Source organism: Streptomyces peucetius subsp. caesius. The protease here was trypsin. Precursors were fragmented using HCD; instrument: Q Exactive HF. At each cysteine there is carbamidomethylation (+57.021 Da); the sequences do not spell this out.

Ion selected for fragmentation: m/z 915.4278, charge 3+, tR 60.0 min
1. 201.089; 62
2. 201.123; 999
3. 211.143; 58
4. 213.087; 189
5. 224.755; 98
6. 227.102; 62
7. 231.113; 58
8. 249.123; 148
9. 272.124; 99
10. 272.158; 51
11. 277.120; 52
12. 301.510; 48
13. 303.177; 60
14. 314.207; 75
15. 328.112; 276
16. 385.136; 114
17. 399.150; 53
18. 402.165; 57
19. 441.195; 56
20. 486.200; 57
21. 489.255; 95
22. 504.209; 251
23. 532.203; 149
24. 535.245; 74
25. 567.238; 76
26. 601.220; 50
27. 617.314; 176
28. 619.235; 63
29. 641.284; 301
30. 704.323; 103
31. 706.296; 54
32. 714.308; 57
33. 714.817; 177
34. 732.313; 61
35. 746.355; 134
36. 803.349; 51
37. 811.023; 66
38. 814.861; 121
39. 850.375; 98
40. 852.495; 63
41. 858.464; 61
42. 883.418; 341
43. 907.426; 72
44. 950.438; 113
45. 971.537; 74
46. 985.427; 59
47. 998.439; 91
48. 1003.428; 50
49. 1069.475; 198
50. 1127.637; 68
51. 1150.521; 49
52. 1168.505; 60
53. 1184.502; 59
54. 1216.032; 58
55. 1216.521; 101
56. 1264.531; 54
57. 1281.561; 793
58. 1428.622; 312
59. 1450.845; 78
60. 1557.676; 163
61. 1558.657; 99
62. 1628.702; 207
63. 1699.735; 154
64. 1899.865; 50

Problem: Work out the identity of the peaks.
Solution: 303.177 [y2]; 489.255 [y3]; 617.314 [y4]; 746.355 [y5]; 883.418 [y6]; 998.439 [y7]; 1069.475 [y8]; 535.245 [y8^2]; 1184.502 [y9]; 1281.561 [y10]; 641.284 [y10^2]; 1428.622 [y11]; 714.817 [y11^2]; 1557.676 [y12]; 1628.702 [y13]; 814.861 [y13^2]; 1699.735 [y14]; 850.375 [y14^2]; 1899.865 [y16]; 950.438 [y16^2]; 1216.032 [y21^2]; 811.023 [y21^3]; 201.123 [b2]; 314.207 [b3]; 1264.531 [y10-NH3]; 706.296 [y11-NH3^2]; 211.143 [int(LP)]; 213.087 [int(PD)]; 249.123 [int(EF-CO)]; 272.124 [int(AAE)]; 272.158 [int(SLA)]; 277.120 [int(EF)]; 328.112 [int(PDD)]; 385.136 [int(PDDG)]; 399.150 [int(PDAD)]; 441.195 [int(LPDD)]; 532.203 [int(PDDGF)]; 619.235 [int(PDDGFS)]

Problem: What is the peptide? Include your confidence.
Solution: TVLPDDGFSLAAEFPDADHEQWQR
Confidence: 99%